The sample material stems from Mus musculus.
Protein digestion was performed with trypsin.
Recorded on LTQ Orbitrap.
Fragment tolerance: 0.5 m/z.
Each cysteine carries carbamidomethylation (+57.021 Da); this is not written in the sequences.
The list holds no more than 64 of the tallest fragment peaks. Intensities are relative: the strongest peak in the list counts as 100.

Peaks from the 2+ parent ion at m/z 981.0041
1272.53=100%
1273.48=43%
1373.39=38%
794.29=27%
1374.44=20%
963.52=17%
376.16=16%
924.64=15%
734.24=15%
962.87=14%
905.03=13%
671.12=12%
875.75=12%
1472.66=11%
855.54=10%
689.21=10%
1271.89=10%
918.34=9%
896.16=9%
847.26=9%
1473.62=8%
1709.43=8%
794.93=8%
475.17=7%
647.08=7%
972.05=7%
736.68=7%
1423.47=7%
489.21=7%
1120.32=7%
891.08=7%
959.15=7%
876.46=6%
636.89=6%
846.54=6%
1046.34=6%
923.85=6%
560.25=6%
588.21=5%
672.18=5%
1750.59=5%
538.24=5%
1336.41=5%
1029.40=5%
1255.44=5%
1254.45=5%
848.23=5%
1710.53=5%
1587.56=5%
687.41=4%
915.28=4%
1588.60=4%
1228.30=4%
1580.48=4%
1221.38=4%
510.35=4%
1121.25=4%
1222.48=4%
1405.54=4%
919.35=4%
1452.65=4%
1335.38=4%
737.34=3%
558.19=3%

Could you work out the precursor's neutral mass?
1959.994 Da, from (m/z − 1.00728) × 2.

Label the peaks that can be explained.
1272.53 [y11], 1273.48 [y11 isotope], 1373.39 [y12], 794.29 [y14++], 1374.44 [y12 isotope], 924.64 [y16++], 734.24 [y6], 905.03 [b16++], 671.12 [b6-H2O], 875.75 [y15++], 1472.66 [y13], 855.54 [b15++], 689.21 [b6], 918.34 [y8], 847.26 [y7], 1473.62 [y13 isotope], 647.08 [y5], 972.05 [precursor-H2O++], 736.68 [y13++], 489.21 [b4], 636.89 [y11++], 1046.34 [y9], 560.25 [a5], 588.21 [b5], 1750.59 [y15], 1029.40 [y9-NH3], 1255.44 [y11-NH3], 1254.45 [y11-H2O], 848.23 [y7 isotope], 1587.56 [y14], 687.41 [y12++], 915.28 [b8], 1588.60 [y14 isotope], 1580.48 [b14], 919.35 [y8 isotope]

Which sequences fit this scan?
#1 LPYDVTPEQALSHEEVK[Label:13C(6)]: 0.99

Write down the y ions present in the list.
y5, y6, y7, y8, y9, y11, y12, y13, y14, y15 and y16.

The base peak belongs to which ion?
Peak m/z 1272.53 -> y11: the last 11 residues (PEQALSHEEVK), charge 1+.